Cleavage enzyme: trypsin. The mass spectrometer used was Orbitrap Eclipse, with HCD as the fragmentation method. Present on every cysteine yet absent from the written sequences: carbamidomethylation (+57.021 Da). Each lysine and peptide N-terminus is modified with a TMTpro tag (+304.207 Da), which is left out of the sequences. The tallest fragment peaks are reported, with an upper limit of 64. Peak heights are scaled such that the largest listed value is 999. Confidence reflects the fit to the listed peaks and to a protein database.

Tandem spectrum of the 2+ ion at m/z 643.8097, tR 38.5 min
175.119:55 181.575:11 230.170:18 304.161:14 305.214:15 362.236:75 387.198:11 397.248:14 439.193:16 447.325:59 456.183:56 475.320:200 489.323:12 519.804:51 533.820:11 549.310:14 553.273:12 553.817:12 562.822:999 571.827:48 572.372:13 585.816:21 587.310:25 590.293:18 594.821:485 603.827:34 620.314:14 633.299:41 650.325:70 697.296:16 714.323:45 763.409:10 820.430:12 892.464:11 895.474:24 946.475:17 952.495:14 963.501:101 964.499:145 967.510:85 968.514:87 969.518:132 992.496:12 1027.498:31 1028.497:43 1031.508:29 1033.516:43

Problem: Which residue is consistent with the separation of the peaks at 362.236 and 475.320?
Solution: The spacing comes out at 113.084. That corresponds to leucine or isoleucine (L/I), residue mass 113.084.

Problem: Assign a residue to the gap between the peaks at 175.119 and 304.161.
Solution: That is a gap of 129.042, so it matches glutamate (E) (residue mass 129.043).

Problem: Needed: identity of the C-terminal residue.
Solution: Arginine, i.e. R.

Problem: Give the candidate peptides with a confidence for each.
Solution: GLPPS[+79.9663]M[+15.9949]ER
Certainty: 0.99

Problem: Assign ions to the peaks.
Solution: 175.119 y(1)+, 304.161 y(2)+, 362.236 b(1)+, 475.320 b(2)+, 572.372 b(3)+, 387.198 y(3)-CH4SO+, 714.323 y(6)-H3PO4+, 447.325 a(2)+, 594.821 p-H3PO4++, 305.214 cleaved tag

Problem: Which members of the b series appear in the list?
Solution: b1, b2 and b3.

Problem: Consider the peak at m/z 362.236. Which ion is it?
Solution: The ion observed at m/z 362.236 is b(1)+. It represents the first residue (G), charge 1+.

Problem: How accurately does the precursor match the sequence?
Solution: Calculated m/z 643.8104 implies an error of -1.1 ppm.

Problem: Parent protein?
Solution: RNA-binding motif protein, X chromosome (Rbmx, Q9WV02), residues 348 to 355 (shared; other genes: 2).